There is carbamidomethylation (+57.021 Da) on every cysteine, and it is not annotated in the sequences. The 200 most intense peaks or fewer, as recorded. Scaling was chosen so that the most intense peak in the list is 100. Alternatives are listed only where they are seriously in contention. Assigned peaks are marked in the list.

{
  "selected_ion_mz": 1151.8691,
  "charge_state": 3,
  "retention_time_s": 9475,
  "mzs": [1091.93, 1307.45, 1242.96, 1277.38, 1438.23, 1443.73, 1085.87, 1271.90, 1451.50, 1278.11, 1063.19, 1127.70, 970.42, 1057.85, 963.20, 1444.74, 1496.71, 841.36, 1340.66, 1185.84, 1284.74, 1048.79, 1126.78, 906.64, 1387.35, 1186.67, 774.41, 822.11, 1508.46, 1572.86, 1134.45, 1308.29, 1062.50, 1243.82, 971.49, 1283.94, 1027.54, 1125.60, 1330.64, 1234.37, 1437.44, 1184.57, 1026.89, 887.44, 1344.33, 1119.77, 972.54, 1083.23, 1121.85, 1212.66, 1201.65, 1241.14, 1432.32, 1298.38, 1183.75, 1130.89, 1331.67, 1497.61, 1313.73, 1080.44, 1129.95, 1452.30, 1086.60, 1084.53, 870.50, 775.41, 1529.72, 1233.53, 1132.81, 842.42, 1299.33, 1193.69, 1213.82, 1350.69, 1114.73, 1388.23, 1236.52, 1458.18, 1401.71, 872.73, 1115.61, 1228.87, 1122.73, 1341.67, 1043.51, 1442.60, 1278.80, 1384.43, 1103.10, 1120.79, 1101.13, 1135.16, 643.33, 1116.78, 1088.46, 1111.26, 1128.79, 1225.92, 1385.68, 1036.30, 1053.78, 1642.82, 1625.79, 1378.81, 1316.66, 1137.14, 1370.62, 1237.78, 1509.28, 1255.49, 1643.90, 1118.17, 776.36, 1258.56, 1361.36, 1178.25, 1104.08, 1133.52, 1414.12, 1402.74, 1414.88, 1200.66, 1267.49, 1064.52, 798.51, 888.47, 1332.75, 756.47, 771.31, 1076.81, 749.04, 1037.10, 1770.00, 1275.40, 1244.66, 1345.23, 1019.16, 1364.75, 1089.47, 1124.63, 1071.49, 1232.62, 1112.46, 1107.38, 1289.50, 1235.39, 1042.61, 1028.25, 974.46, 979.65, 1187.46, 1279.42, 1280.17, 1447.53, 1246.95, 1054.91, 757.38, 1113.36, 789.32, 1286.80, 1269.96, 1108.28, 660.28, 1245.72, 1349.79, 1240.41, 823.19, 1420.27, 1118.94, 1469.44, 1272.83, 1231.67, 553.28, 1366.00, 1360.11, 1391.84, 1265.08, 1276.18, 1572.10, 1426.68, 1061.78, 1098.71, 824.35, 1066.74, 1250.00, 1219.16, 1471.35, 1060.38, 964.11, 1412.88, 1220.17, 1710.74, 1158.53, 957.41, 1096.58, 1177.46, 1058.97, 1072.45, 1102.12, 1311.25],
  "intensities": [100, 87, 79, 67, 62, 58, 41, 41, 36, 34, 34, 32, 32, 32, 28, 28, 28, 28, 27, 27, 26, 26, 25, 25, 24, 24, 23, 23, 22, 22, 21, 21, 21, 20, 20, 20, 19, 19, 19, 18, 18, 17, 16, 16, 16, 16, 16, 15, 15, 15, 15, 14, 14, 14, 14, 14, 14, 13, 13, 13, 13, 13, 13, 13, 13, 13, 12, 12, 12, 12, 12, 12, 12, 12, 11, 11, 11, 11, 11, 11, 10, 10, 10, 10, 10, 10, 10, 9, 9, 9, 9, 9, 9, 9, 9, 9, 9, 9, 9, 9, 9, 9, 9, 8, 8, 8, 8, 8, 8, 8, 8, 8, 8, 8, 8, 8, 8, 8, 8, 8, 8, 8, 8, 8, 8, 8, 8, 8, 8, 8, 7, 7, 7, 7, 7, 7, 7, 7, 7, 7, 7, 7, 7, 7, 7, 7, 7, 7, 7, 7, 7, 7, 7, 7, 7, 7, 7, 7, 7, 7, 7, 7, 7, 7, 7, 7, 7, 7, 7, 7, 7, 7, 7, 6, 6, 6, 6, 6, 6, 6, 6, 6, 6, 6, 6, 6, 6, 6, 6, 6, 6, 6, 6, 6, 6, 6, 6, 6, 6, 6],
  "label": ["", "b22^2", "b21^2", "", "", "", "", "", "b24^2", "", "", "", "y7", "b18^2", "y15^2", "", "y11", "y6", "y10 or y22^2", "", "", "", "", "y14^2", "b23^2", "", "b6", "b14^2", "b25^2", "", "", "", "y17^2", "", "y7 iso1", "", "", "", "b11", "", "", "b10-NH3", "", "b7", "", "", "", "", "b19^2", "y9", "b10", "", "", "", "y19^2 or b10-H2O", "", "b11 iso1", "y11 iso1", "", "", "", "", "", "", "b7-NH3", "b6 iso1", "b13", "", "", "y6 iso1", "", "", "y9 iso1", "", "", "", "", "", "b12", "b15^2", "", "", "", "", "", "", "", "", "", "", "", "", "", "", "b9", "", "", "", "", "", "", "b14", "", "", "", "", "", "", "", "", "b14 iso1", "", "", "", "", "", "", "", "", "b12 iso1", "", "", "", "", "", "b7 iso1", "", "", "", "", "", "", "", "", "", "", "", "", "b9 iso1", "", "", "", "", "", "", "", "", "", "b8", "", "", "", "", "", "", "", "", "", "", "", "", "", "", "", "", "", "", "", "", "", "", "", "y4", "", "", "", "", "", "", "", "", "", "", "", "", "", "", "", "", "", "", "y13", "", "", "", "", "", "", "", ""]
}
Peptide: QM[Oxidation]IQEQISNLEAQITDVRQEIECQNQEY (near certain, 99%)
Mods: oxidation on M2; Elemental formula: C142H229N41O55S2; Bonds covered: 18 of 27; From protein: Keratin, type I cytoskeletal 9 (KRT9, P35527); Protein positions: 410-437; Protein's organism: Homo sapiens; Stretches of unproven order: Q1-Q6, D16-V17, E20-I21, Q26-Y28

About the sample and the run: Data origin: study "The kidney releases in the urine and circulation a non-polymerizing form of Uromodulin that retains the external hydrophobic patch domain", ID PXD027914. Sample species: Homo sapiens. Experimental condition: method: Orbitrap Fusion Lumos, chymotrypsin digest, CID. Digestion enzyme: chymotrypsin. Fragmented using CID. Low-resolution MS/MS; allow 0.5 m/z on fragment masses.